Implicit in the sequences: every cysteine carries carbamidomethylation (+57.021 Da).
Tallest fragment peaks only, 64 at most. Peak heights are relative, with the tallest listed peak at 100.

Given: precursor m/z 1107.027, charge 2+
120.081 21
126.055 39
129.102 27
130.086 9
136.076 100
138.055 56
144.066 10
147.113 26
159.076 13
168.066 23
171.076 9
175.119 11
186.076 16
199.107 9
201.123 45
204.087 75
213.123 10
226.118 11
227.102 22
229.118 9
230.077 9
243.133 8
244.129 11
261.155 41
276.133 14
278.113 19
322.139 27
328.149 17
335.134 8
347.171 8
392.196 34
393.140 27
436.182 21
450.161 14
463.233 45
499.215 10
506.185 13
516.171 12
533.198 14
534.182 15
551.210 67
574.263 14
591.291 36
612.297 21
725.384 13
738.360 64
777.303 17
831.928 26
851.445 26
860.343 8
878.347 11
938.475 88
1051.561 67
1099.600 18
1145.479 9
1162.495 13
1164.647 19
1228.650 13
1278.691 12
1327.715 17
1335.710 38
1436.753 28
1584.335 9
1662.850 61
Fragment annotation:
147.113  y(1)
261.155  y(2)
392.196  y(3)
463.233  y(4)
591.291  y(5)
738.360  y(6)
851.445  y(7)
938.475  y(8)
1051.561  y(9)
1164.647  y(10)
1278.691  y(11)
1335.710  y(12)
1436.753  y(13)
1662.850  y(15)
831.928  y(15)++
159.076  b(2)
322.139  b(3)
436.182  b(4)
551.210  b(5)
777.303  b(7)
878.347  b(8)
1162.495  b(11)
129.102  y(1)-H2O
130.086  y(1)-NH3
244.129  y(2)-NH3
574.263  y(5)-NH3
533.198  b(5)-H2O
534.182  b(5)-NH3
860.343  b(8)-H2O
1145.479  b(11)-NH3
199.107  internal PE-CO
201.123  internal IS
227.102  internal PE
230.077  internal ND
276.133  internal FQ
278.113  internal YN
328.149  internal PET
335.134  internal GYN
347.171  internal FQA
393.140  internal YND
450.161  internal GYND
499.215  internal PETGN
612.297  internal PETGNI
120.081  immonium F
136.076  immonium Y
Suggested sequence: TGYNDPETGNIISLFQAMNK [very strong, 99%]
Modified residues: none
Formula: C96H149N25O33S
From protein: Desmoplakin (DSP, P15924)
Protein positions: 2337-2356
Taxon: Homo sapiens
Order not fixed by the main ion series: T1-G2, P6-E7

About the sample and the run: Sample: Homo sapiens. Sample details: material: saliva; clinical group: healthy; fraction: 6. These are HCD spectra.